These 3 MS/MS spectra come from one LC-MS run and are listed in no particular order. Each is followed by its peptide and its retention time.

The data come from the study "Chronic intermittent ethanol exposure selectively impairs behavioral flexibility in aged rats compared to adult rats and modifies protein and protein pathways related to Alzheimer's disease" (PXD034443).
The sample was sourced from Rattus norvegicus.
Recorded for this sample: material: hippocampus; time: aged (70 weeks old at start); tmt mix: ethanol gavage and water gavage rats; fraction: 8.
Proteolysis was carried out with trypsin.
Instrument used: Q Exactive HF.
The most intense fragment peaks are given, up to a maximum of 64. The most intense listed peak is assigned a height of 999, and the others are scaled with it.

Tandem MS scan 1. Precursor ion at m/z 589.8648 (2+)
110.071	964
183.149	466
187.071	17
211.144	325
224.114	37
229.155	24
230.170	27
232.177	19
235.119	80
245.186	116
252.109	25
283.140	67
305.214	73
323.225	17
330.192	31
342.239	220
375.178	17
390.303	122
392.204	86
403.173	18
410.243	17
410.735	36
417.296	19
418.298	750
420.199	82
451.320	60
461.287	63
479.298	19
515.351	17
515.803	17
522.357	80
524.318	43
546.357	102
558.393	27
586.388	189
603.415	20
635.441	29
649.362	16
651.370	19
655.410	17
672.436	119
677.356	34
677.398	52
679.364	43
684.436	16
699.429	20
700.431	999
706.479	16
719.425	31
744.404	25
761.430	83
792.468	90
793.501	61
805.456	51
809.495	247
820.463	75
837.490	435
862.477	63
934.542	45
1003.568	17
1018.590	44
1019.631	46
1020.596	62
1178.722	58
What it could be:
- (tmtpro)-LPANHPLL	near certain, 99%
Labelled peaks: 700.431 b4, 110.071 imm(H), 418.298 b1, 183.149 int PL-CO, 837.490 b5, 211.144 int PL, 809.495 a5, 342.239 y3, 586.388 b3, 390.303 a1, 672.436 a4, 245.186 y2, 761.430 y7, 420.199 int PANH, 235.119 int HP, 820.463 b5-NH3, 305.214 whole tag, 283.140 int PAN, 461.287 y4-H2O, 1178.722 precursor, 934.542 b6, 524.318 b7²⁺, 224.114 int NH-CO, 410.735 b5-NH3²⁺, 558.393 a3, 252.109 int NH, 744.404 y7-NH3, 479.298 y4, 515.351 b2, 515.803 b7-NH3²⁺, 410.243 b5-H2O²⁺
Elution time: 62.5 minutes

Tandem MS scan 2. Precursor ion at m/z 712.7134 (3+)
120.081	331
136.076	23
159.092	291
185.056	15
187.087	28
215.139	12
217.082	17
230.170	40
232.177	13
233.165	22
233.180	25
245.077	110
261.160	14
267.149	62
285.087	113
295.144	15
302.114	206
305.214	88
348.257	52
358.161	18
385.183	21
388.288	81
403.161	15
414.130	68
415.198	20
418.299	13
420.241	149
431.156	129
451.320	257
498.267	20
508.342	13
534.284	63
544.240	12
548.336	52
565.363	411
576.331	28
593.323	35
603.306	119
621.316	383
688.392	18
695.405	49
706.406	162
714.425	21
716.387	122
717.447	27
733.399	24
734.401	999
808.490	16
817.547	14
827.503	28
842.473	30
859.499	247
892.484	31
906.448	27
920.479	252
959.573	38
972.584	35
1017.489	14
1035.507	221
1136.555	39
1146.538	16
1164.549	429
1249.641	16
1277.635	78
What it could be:
- (tmtpro)-N(deam)NSIWDELFFNK(tmtpro)	near certain, 98%
Labelled peaks: 734.401 b4, 1164.549 b7, 565.363 y2, 621.316 b3, 120.081 imm(F), 159.092 imm(W), 451.320 y1, 920.479 b5, 859.499 y4, 1035.507 b6, 302.114 int WD, 706.406 a4, 420.241 b1, 431.156 int WDE, 716.387 b4-H2O, 603.306 b3-H2O, 245.077 int DE, 305.214 whole tag, 1277.635 b8, 534.284 b2, 267.149 int FF-CO, 548.336 y2-NH3, 695.405 y3-NH3, 1136.555 a7, 593.323 a3, 972.584 y5, 892.484 a5, 842.473 y4-NH3, 233.165 int LF-CO, 415.198 int IWD, 358.161 int DEL, 217.082 int DE-CO, 1249.641 a8, 1146.538 b7-H2O, 295.144 int FF, 261.160 int LF, 1017.489 b6-H2O, 544.240 int IWDE
Elution time: 102.3 minutes

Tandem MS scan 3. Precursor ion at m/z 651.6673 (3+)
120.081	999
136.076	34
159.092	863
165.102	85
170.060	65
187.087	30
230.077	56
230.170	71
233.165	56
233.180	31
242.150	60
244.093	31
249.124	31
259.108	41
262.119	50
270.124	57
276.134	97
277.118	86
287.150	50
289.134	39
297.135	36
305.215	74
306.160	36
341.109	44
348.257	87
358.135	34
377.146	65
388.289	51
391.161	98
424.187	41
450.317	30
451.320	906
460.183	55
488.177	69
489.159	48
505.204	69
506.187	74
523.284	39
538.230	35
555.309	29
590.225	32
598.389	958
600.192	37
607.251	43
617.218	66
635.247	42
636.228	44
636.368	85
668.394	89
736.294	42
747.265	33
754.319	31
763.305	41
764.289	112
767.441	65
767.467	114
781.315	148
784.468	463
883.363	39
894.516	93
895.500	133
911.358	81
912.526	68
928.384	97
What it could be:
- FQDNFEFIQWFK(tmtpro)	near certain, 99%
Labelled peaks: 120.081 imm(F), 598.389 y2, 451.320 y1, 159.092 imm(W), 784.468 y3, 781.315 b6, 895.500 y4-NH3, 764.289 b6-NH3, 391.161 b3, 928.384 b7, 276.134 b2, 894.516 y4-H2O, 277.118 int FE, 911.358 b7-NH3, 305.215 whole tag, 506.187 int DNFE, 505.204 b4, 488.177 b4-NH3, 912.526 y4, 377.146 int DNF, 767.441 y3-NH3, 242.150 int IQ, 230.077 int DN, 262.119 int NF, 635.247 b5-NH3, 259.108 b2-NH3, 424.187 int FEF, 763.305 b6-H2O, 538.230 int NFEF, 358.135 int QDN, 244.093 int QD, 249.124 int FE-CO
Elution time: 98.8 minutes